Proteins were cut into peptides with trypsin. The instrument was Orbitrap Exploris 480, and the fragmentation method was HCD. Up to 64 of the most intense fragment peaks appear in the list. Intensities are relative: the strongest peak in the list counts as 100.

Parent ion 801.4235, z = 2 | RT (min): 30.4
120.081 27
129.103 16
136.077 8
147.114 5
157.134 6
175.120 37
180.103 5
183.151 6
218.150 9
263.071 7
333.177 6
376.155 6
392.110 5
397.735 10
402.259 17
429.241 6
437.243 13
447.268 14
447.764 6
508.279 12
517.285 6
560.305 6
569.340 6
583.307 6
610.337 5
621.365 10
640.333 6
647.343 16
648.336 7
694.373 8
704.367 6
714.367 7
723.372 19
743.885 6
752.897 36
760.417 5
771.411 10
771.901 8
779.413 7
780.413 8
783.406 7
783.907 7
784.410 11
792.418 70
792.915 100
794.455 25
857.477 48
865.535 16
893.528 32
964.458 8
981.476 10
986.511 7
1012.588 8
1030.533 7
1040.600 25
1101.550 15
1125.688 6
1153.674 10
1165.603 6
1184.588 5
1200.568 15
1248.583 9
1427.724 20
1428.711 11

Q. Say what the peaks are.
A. y1 at 175.12, y3 at 402.26, y4 at 517.29, y8 at 981.48, y10 at 1165.60, y10^2 at 583.31, y12^2 at 704.37, y13^2 at 752.90, b4 at 437.24, b5 at 508.28, b6 at 621.37, b11 at 1200.57, b13 at 1427.72, b13^2 at 714.37, y8-NH3 at 964.46, y13-H2O^2 at 743.89, precursor-H2O^2 at 792.42, precursor-NH3^2 at 792.92, imm Y at 136.08

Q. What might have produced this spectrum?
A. PPLEAIYTAEDARR 0.99

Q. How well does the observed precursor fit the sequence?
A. Error +7.2 ppm vs. calculated m/z 801.4177.

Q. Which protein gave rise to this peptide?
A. Ribonuclease TTHA0252 (DEACI_2522, A0A8S0WGF7), residues 120 to 133.

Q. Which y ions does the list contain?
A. y1, y3, y4, y8, y10, y12 and y13.